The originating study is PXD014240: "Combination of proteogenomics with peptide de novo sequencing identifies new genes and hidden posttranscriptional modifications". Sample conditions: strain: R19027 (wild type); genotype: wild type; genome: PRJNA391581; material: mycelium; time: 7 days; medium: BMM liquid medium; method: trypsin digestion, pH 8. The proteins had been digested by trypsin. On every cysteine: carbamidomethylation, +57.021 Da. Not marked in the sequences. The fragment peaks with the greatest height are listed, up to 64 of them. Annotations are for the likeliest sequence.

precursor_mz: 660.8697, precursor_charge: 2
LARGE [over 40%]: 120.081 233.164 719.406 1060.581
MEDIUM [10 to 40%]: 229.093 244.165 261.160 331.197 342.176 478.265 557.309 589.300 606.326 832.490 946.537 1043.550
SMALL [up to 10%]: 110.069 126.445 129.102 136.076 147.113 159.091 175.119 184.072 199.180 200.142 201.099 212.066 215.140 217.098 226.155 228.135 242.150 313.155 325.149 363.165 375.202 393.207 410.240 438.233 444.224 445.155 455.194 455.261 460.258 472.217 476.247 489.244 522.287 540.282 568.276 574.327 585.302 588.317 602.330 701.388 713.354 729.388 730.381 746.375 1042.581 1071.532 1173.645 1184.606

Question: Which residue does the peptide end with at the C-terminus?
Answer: Lysine, K.

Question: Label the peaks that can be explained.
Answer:
| m/z | ion |
|---|---|
| 120.081 | F immonium |
| 719.406 | y6 |
| 233.164 | a2 |
| 1060.581 | y9 |
| 244.165 | y2 |
| 946.537 | y8 |
| 331.197 | y3 |
| 261.160 | b2 |
| 606.326 | y5 |
| 832.490 | y7 |
| 342.176 | LNN internal |
| 478.265 | y4 |
| 229.093 | NN internal |
| 1043.550 | y9-NH3 |
| 589.300 | y5-NH3 |
| 489.244 | b4 |
| 472.217 | b4-NH3 |
| 228.135 | LN internal |
| 375.202 | b3 |
| 242.150 | LQ internal |
| 129.102 | y1-H2O |
| 147.113 | y1 |
| 226.155 | y2-H2O |
| 585.302 | b5-NH3 |
| 602.330 | b5 |
| 588.317 | y5-H2O |
| 460.258 | y4-H2O |
| 455.261 | LNNI internal |
| 363.165 | QFS internal |
| 201.099 | NN-CO internal |
| 476.247 | LQFS internal |

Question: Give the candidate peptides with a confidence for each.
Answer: FLNNILQFSPK
Reliability: 99%